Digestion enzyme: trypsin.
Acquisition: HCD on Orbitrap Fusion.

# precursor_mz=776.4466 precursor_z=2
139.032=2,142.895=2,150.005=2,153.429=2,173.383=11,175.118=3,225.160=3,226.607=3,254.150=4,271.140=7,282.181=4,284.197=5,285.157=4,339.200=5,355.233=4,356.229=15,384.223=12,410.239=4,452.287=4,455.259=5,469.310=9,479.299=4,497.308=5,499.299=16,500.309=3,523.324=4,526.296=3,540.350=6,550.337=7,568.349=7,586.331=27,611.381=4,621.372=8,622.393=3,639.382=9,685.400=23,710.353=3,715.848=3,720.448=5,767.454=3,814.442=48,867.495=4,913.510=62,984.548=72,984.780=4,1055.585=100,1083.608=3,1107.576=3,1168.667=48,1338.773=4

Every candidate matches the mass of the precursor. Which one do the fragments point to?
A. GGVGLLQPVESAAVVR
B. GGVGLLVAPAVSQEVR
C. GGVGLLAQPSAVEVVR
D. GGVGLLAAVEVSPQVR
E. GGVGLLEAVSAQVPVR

Candidate D. Number of matched b and y ions: 7 for A, 7 for B, 9 for C, 16 for D and 7 for E.

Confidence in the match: near certain
Fragment annotation: y10+ = 1055.585, y9+ = 984.548, y8+ = 913.510, y11+ = 1168.667, y7+ = 814.442, y5+ = 586.331, y6+ = 685.400, y4+ = 499.299, a5+ = 356.229, b5+ = 384.223, a6+ = 469.310, b8+ = 639.382, b8-H2O+ = 621.372, b7+ = 568.349, b7-H2O+ = 550.337, b4+ = 271.140, a7+ = 540.350, b6+ = 497.308, internal GLL = 284.197, y13+ = 1338.773, b10+ = 867.495, b6-H2O+ = 479.299, internal GLLA = 355.233, y1+ = 175.118